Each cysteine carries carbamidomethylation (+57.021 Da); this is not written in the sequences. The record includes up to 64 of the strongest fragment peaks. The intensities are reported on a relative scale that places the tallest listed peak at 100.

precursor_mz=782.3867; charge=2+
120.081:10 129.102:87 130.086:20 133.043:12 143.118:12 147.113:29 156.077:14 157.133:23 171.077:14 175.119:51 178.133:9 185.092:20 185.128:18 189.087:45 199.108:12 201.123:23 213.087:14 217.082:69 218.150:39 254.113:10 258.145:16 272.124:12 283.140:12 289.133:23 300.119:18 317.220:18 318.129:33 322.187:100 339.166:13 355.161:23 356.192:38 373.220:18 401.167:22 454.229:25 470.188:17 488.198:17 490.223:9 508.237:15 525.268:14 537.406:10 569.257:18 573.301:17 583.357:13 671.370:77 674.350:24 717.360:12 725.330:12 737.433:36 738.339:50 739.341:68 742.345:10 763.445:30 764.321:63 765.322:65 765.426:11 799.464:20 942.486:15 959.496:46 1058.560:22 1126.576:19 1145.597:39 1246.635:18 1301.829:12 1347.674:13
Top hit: SETTSVCKPEQVAK, firm, 99%
Molecular formula: C64H110N18O25S
Calculated mass: 1562.7610 Da
Matched intensity: 46%
Protein: 3-ketodihydrosphingosine reductase (KDSR, Q06136)
Protein's organism: Homo sapiens
Identified fragments: 147.11 y1; 218.15 y2; 317.22 y3; 671.37 y6; 799.46 y7; 959.50 y8; 1058.56 y9; 1145.60 y10; 573.30 y10^2; 1246.64 y11; 674.35 y12^2; 217.08 b2; 318.13 b3; 129.10 y1-18; 130.09 y1-17; 201.12 y2-17; 300.12 b3-18; 401.17 b4-18; 488.20 b5-18; 189.09 a2; 289.13 int(CK); 355.16 int(PEQ); 454.23 int(PEQV); 525.27 int(PEQVA); 133.04 imm C(cam)

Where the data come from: Biological source: Homo sapiens. Sample details: clinical group: histologically normal; time: fetal; material: testis; extract: basic reversed-phase peptide fractionation; method: basic reversed-phase fractionation, LTQ Orbitrap Elite; fraction: 01. The experiment used HCD for fragmentation.